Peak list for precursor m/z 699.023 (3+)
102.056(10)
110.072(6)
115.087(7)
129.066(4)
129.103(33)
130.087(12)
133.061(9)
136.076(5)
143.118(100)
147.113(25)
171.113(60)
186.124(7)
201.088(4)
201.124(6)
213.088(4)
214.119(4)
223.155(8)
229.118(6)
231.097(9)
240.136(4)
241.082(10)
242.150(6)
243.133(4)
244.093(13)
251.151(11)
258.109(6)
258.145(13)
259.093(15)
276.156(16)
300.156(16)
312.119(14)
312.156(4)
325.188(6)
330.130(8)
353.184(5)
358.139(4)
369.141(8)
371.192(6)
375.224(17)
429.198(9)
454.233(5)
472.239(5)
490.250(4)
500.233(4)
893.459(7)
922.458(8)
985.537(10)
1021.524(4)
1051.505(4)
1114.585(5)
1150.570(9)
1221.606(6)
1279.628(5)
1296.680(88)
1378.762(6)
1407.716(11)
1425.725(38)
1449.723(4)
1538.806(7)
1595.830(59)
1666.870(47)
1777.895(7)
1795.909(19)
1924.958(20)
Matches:
- AVEEAGIEPVDRPEIDVEK [99%]
Modifications: none; Calculated monoisotopic mass: 2094.0481 Da; Matched intensity: 82%; Bonds covered: 12 of 18; Organism: Bacillus subtilis; Measured neutral mass: 2094.047 Da; Stretches of unproven order: A1-V2, P9-D11, R12-I15
Explained peaks:
- Imm-E, 102.056
- internal AG, 129.066
- y1-H2O, 129.103
- y1-NH3, 130.087
- a2, 143.118
- y1, 147.113
- b2, 171.113
- internal EA, 201.088
- internal VE-CO, 201.124
- internal VE, 229.118
- internal EE-CO, 231.097
- internal EE-H2O, 241.082
- internal AGI, 242.150
- internal IE, 243.133
- internal EAG, 258.109
- y2-H2O, 258.145
- internal EE, 259.093
- y2, 276.156
- b3, 300.156
- internal EEA-H2O, 312.119
- internal PVD, 312.156
- internal EEA, 330.130
- internal EAGI, 371.192
- y3, 375.224
- b4, 429.198
- y4-H2O, 472.239
- y4, 490.250
- b5, 500.233
- y8, 985.537
- y11, 1296.680
- y12-H2O, 1407.716
- y12, 1425.725
- y13, 1538.806
- y14, 1595.830
- y15, 1666.870
- y16-H2O, 1777.895
- y16, 1795.909
- y17, 1924.958

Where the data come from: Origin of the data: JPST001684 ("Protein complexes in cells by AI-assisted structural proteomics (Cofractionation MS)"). The sample derives from Bacillus subtilis subsp. subtilis str. 168. The sample: strain: 168. Enzymatic digestion was performed using trypsin. MS/MS acquired on Q Exactive.